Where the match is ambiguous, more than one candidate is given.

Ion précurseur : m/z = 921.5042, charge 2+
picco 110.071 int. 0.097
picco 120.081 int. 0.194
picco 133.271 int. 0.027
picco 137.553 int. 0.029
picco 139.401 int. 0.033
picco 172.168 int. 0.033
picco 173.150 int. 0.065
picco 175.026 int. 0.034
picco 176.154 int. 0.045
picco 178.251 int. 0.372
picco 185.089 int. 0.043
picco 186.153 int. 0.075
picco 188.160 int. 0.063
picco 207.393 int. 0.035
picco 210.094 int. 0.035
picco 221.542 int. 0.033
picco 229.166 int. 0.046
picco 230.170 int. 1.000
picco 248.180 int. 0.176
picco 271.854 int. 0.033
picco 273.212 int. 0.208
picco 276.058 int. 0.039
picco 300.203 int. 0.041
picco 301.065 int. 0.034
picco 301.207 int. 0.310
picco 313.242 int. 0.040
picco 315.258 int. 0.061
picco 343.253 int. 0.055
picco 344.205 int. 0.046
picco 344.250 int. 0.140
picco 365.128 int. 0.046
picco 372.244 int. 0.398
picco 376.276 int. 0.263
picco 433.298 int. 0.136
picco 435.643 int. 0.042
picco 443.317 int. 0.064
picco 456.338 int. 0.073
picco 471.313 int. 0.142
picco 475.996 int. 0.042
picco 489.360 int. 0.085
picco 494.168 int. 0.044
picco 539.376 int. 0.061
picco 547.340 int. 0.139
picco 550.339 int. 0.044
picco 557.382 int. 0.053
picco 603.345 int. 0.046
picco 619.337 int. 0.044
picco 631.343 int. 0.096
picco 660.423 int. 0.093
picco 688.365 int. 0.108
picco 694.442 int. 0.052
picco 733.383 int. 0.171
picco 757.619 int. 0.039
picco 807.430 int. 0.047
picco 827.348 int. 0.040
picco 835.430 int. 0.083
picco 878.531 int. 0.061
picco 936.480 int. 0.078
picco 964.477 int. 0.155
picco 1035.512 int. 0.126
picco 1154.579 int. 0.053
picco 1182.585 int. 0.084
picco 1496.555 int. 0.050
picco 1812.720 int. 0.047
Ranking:
- (tmt)-AAVC(cam)GFEAFINGK(tmt) (confidence 0.99)
Elemental formula: C78[13C]8H134N18[15N]2O22S; Calculated mass: 1840.9911 Da; Precursor error: +1.5 ppm; Cleavages seen: 12 of 12; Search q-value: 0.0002; Protein: Protein mono-ADP-ribosyltransferase PARP4 (PARP4, Q9UKK3); Location: 665-677
Assigned peaks:
- imm F, 120.081
- cleaved tag, 230.170
- a1, 273.212
- b1, 301.207
- a2, 344.250
- internal-C(cam)GF, 365.128
- b2, 372.244
- y1, 376.276
- y2, 433.298
- a3, 443.317
- b3, 471.313
- internal-C(cam)GFE, 494.168
- y3, 547.340
- a4, 603.345
- b4, 631.343
- y4, 660.423
- b5, 688.365
- b6, 835.430
- y6, 878.531
- a7, 936.480
- b7, 964.477
- b8, 1035.512
- a9, 1154.579
- b9, 1182.585

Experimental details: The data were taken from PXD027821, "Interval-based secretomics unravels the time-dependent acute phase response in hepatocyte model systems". The specimen is from Homo sapiens. Recorded for this sample: material: secretome (cell culture supernatant). Protease: trypsin. These spectra were measured on Q Exactive.